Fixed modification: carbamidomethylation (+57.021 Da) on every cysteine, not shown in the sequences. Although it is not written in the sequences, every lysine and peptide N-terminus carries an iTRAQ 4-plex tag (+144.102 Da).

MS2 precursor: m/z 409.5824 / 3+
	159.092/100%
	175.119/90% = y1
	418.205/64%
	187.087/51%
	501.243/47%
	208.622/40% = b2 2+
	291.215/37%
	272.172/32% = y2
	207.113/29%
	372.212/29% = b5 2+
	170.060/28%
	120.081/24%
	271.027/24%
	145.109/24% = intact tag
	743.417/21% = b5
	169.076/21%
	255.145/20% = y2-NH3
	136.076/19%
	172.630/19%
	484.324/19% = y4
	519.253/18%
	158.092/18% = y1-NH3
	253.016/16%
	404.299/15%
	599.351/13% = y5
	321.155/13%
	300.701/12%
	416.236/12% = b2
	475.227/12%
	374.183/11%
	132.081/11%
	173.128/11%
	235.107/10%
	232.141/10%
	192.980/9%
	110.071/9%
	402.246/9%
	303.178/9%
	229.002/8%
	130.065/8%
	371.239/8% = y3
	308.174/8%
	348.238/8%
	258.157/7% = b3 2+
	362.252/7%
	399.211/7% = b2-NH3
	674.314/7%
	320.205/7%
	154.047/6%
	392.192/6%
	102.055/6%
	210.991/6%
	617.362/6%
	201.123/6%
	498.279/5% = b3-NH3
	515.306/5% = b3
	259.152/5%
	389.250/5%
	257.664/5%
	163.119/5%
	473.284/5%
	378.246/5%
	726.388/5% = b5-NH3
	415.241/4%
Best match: RDVLDLVPR (prob. 99%)
Modified residues: only the fixed ones
Precursor mass error: -0.9 ppm
Bond coverage: 7 of 8
Protein match: Nuclear pore membrane glycoprotein 210-like (Nup210l, Q9D2F7)
Location: 1217-1225
Taxon: Mus musculus
Observed mass: 1225.725 Da
Order not fixed by the main ion series: R1-D2

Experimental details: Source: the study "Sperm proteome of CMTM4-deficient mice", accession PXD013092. The sample was obtained from Mus musculus. Sample conditions: material: sperm; itraq mix: Cmtm4 knockout and wild type. Proteins were subjected to digestion with trypsin. Instrument | Q Exactive.